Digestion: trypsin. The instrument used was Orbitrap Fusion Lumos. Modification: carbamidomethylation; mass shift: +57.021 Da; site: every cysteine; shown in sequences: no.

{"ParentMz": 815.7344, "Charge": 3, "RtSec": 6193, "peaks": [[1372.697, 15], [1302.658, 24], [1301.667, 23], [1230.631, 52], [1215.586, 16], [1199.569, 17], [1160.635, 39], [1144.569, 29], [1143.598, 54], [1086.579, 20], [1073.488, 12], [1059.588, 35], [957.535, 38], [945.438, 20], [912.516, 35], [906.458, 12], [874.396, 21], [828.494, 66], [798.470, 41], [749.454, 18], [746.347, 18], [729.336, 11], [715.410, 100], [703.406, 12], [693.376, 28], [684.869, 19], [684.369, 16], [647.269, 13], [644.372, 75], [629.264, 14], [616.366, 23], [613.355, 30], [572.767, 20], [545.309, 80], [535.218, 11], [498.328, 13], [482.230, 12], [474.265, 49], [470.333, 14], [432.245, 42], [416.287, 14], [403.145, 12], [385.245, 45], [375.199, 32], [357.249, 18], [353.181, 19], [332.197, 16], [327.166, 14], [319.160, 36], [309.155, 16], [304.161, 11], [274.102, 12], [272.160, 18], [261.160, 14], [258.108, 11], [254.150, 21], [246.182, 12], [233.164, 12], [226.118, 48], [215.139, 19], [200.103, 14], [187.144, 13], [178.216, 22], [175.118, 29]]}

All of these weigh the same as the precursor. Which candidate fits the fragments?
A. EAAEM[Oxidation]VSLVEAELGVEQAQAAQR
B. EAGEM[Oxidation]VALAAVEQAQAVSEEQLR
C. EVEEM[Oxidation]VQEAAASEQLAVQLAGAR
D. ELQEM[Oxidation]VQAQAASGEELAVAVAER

Select D (ELQEM[Oxidation]VQAQAASGEELAVAVAER). Looking at matched b and y ions, we get 2 for A, 3 for B, 1 for C and 18 for D.

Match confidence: near certain
Ion assignments:
  175.118 y1
  200.103 int. QA
  215.139 a2
  258.108 int. QE
  274.102 int. SGE
  304.161 y2
  353.181 b3-H2O
  375.199 y3
  403.145 int. SGEE
  474.265 y4
  545.309 y5
  629.264 b5-H2O
  644.372 y6
  647.269 b5
  715.410 y7
  828.494 y8
  874.396 b7
  945.438 b8
  957.535 y9
  1073.488 b9
  1086.579 y10
  1143.598 y11
  1230.631 y12
  1301.667 y13
  1372.697 y14